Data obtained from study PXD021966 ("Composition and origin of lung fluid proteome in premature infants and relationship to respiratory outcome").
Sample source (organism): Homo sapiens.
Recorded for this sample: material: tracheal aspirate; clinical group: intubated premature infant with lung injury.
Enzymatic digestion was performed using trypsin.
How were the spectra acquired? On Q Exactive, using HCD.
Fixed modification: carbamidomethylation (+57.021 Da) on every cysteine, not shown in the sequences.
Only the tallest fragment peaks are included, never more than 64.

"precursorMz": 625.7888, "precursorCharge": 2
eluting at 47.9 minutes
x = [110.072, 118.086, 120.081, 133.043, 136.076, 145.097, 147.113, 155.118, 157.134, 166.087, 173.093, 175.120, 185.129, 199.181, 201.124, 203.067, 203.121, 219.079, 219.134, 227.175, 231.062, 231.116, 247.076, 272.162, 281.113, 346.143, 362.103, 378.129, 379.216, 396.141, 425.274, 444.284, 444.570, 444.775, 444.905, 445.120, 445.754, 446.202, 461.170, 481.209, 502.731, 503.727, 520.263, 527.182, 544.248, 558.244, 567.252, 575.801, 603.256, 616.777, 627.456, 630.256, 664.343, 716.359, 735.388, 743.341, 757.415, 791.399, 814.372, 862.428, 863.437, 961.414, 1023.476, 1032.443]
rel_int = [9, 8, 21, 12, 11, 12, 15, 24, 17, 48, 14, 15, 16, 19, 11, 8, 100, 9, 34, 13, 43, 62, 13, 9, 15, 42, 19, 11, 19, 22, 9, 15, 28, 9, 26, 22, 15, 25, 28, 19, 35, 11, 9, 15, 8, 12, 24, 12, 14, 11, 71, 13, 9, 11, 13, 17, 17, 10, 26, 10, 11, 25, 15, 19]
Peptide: FSHEEIAM[Oxidation]ATV
Probability: 99%
Next best: none
Molecular formula: C54H83N13O19S; Calculated monoisotopic mass: 1249.5649 Da; Cleavages seen: 6 of 10; From protein: Fructose-bisphosphate aldolase A (ALDOA, P04075); Protein positions: 244-254; Organism: Homo sapiens; Measured neutral mass: 1249.563 Da; Peptide ends: one end was not made by the enzyme
Matched peaks: 110.072 = imm(H) | 118.086 = y1 | 120.081 = imm(F) | 201.124 = y2-18 | 219.134 = y2 | 272.162 = y3-18 | 481.209 = b8^2 | 558.244 = b10-18^2 | 567.252 = b10^2 | 616.777 = parent-18^2 | 630.256 = b5 | 743.341 = b6 | 814.372 = b7 | 961.414 = b8 | 1032.443 = b9